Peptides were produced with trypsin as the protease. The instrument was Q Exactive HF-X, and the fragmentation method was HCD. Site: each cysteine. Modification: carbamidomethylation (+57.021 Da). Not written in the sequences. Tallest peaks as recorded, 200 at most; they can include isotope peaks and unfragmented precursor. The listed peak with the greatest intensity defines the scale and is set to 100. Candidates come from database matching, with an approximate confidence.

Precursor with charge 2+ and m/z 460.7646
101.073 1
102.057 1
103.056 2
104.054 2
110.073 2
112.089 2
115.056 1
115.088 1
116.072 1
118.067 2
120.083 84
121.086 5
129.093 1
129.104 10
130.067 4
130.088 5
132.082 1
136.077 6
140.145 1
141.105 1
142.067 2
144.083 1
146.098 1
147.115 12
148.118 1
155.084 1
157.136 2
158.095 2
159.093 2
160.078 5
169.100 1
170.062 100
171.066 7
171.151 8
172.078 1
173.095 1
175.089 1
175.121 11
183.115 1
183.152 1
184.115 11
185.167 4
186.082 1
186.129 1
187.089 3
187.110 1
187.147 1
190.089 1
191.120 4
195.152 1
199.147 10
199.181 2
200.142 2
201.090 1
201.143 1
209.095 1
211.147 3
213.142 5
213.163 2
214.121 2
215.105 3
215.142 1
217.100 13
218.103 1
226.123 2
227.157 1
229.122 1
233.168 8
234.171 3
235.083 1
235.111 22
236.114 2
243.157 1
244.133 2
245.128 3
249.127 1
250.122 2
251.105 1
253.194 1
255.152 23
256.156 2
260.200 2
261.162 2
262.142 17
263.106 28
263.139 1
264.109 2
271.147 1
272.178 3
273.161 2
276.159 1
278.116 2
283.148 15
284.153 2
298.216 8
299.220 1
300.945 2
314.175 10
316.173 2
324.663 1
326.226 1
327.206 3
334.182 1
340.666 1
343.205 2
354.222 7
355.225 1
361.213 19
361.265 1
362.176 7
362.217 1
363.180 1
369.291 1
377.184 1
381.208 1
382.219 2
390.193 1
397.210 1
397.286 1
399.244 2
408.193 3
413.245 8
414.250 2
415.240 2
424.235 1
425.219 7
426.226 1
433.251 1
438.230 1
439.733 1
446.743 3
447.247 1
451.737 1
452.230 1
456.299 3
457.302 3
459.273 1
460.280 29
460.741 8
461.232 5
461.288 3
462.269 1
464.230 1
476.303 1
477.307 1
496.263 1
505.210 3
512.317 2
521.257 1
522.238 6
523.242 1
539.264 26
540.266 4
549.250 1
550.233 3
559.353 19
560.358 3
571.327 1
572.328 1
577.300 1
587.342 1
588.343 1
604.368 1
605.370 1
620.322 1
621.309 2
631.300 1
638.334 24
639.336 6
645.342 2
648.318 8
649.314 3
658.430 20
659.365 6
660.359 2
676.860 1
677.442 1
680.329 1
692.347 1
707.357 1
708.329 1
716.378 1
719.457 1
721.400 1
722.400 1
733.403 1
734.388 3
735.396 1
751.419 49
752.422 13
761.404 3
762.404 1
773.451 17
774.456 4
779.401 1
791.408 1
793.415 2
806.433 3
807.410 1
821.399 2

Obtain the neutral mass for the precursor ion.
First m/z − 1.00728, then × 2: 919.515 Da.

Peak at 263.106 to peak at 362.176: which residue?
The two peaks differ by 99.070; this matches valine (V), residue mass 99.068.

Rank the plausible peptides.
FDVVVVDK, almost certain, 99%

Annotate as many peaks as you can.
120.08 Imm-F, 121.09 Imm-F 13C, 129.10 y1-H2O, 130.09 y1-NH3, 147.12 y1, 148.12 y1 13C, 235.11 a2, 236.11 a2 13C, 244.13 y2-H2O, 262.14 y2, 263.11 b2, 264.11 b2 13C, 298.22 VVV internal, 299.22 VVV internal 13C, 314.18 DVV internal, 334.18 a3, 343.21 y3-H2O, 361.21 y3, 362.18 b3, 362.22 y3 13C, 363.18 b3 13C, 397.29 VVVV internal, 413.25 DVVV internal, 414.25 DVVV internal 13C, 559.35 y5, 560.36 y5 13C, 773.45 y7, 774.46 y7 13C

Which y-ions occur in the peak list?
y1, y2, y3, y5 and y7.

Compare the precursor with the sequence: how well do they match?
The computed m/z is 460.7580; the error is therefore +14.3 ppm.

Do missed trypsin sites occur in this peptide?
The peptide contains none.